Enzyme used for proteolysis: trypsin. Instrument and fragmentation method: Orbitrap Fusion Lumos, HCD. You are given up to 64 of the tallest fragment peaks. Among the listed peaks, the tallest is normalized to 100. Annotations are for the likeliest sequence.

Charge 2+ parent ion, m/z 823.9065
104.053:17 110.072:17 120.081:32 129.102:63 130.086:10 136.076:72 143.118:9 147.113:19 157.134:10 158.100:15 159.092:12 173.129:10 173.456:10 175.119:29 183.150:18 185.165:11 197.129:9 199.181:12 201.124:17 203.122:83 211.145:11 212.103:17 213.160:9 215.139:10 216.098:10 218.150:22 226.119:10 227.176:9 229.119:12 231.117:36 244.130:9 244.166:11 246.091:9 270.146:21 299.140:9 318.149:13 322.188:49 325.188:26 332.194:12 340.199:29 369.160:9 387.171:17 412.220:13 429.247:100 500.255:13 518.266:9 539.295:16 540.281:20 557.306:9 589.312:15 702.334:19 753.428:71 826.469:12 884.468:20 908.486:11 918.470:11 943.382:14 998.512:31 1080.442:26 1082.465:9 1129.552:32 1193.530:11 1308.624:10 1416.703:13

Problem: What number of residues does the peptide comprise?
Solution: 15 residues long.

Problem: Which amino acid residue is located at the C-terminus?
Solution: Alanine [A].

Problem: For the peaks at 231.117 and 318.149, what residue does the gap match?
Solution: That is a gap of 87.032, so it matches serine (S) (residue mass 87.032).

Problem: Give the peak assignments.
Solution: 218.150 (y2) | 332.194 (y3) | 429.247 (y4) | 557.306 (y5) | 753.428 (y7) | 884.468 (y8) | 998.512 (y9) | 1129.552 (y10) | 1416.703 (y13) | 231.117 (b2) | 318.149 (b3) | 518.266 (b5) | 201.124 (y2-NH3) | 412.220 (y4-NH3) | 540.281 (y5-NH3) | 387.171 (b4-H2O) | 500.255 (b5-H2O) | 203.122 (a2) | 197.129 (internal PV) | 212.103 (internal PN) | 226.119 (internal QP) | 246.091 (internal MN) | 325.188 (internal PVQ) | 340.199 (internal PNK) | 104.053 (Imm-M)

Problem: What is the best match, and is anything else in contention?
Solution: MVSSLMNMPVQPNKA
Conf.: 99%

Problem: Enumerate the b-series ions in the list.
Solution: b2, b3 and b5.

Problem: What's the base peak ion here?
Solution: m/z 429.247 is due to y4, that is, the last 4 residues (PNKA), charge 1+.

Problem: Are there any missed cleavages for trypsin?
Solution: 1 left uncut: after K14.